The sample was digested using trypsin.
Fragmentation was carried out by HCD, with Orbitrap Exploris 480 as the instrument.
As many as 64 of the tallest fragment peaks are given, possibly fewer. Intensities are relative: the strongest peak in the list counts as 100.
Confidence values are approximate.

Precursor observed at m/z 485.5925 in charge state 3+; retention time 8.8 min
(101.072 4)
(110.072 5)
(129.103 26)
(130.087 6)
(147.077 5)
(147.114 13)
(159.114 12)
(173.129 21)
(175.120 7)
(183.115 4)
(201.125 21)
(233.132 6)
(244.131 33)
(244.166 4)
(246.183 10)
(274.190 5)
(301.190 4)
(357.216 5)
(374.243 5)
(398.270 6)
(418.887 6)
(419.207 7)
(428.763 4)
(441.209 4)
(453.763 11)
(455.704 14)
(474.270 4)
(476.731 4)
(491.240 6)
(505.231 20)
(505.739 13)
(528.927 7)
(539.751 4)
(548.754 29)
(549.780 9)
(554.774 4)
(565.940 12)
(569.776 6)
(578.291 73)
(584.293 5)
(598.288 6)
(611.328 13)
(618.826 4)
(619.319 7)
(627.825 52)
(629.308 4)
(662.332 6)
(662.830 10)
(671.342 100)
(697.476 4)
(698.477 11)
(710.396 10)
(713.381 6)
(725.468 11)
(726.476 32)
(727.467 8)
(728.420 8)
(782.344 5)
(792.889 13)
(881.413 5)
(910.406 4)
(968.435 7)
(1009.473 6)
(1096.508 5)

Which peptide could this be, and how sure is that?
* ISVGGGRDHAMQVK (0.99)

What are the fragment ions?
101.072 Imm-Q
110.072 Imm-H
129.103 y1-H2O
130.087 y1-NH3
147.114 y1
173.129 a2
183.115 b2-H2O
201.125 b2
244.131 internal SVG
246.183 y2
357.216 b4
374.243 y3
418.887 y12+++
549.780 y10++
569.776 y11-NH3++
578.291 y11++
618.826 y12-H2O++
619.319 y12-NH3++
627.825 y12++
662.332 y13-H2O++
662.830 y13-NH3++
671.342 y13++
713.381 y6